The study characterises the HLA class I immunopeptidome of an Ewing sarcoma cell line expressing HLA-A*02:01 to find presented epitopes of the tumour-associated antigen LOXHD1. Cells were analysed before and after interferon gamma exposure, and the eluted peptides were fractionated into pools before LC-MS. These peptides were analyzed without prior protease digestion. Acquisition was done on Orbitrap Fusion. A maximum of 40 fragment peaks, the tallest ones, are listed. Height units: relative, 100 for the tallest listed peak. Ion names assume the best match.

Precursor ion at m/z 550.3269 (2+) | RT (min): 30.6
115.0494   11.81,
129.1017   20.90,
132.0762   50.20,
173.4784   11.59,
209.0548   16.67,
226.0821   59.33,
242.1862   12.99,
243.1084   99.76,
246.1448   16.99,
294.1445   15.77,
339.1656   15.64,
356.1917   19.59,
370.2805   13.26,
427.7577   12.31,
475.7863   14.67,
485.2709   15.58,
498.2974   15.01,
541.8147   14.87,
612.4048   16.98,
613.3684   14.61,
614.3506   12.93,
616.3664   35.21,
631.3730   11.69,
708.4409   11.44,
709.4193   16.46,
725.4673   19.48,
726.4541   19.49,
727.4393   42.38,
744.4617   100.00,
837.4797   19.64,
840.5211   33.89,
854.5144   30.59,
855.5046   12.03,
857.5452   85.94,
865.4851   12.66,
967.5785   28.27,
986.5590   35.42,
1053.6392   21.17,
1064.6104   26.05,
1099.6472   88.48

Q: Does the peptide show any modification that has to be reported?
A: Nope.

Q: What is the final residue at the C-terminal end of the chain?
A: L/I = leucine or isoleucine.

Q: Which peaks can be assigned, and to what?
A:
mz,ion
246.14,y2 +NL
616.37,y5 +KIE
744.46,y6 +K
857.55,y7 +I
243.11,b2 +NQ
356.19,b3 +I
725.47,b6 +KKI
854.51,b7 +E
427.76,b7 2+
726.45,y6-H2O
727.44,y6-NH3
840.52,y7-NH3
226.08,b2-NH3
339.17,b3-NH3
708.44,b6-NH3
837.48,b7-NH3
541.81,p-NH3 2+
1099.65,p
242.19,internal IK
370.28,internal IKK
485.27,internal KIEN
855.50,b7 13C

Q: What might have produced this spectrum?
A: NQIKKIENL
How sure: 99%
Next best: none in contention